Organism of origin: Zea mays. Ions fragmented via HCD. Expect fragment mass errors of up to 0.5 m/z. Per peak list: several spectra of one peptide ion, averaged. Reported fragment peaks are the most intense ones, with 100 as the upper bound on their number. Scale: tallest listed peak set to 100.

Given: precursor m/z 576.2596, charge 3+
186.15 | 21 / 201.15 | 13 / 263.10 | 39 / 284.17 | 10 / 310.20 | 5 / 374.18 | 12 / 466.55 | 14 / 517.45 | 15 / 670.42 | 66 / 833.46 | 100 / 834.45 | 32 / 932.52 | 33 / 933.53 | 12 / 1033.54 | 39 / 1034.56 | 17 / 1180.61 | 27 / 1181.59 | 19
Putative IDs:
1. GQDM[Oxidation]VFTVYGDHWR	fairly high
Modifications: oxidation on M4
Elemental formula: C77H107N21O23S
Theoretical neutral mass: 1725.7569 Da
Intensity explained: 85%
Peak assignments:
670.42  y5
833.46  y6
932.52  y7
466.55  y7++
1033.54  y8
517.45  y8++
1180.61  y9
186.15  b2
284.17  b3-NH3
834.45  y6 M+1
933.53  y7 M+1
1034.56  y8 M+1
1181.59  y9 M+1